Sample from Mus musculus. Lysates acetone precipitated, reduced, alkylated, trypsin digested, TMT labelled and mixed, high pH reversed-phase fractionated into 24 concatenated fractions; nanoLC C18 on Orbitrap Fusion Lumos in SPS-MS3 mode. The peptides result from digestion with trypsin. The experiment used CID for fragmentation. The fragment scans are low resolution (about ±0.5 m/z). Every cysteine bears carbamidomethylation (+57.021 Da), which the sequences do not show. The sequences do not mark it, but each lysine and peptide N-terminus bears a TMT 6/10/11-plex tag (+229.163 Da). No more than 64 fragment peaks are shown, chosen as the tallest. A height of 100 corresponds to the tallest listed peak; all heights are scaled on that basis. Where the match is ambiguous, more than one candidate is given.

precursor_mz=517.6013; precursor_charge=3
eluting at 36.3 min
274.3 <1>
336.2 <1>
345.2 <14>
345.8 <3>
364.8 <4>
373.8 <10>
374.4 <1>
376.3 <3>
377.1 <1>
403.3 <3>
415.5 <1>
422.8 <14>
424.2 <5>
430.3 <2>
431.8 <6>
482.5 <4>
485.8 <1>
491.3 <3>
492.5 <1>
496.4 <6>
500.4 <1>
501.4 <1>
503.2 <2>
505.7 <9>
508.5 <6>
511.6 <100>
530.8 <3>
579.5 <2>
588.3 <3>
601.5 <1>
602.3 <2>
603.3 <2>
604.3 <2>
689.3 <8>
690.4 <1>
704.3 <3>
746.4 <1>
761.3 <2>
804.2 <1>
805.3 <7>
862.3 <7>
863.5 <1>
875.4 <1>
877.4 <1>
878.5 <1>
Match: DACGATGPTDK
Confidence: 0.99
Runners-up: none
Theoretical neutral mass: 1549.7812 Da; Precursor error: +0.6 ppm; Matched intensity: 78%; Bonds covered: 6 of 10; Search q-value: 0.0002; Taxon: Mus musculus; Precursor neutral mass: 1549.782 Da; Stretches of unproven order: A2-A5, P8-T9
What each peak is: {"y1": 376.3, "y2": 491.3, "y4": 689.3, "y5^2": 373.8, "y6^2": 424.2, "b1": 345.2, "b5": 704.3, "b6": 805.3, "b6^2": 403.3, "b7": 862.3, "b7^2": 431.8, "b9^2": 530.8, "b10^2": 588.3, "y5-H2O^2": 364.8, "b7-H2O^2": 422.8, "p-H2O^3": 511.6, "y1 isotope": 377.1, "y4 isotope": 690.4, "b7 isotope": 863.5}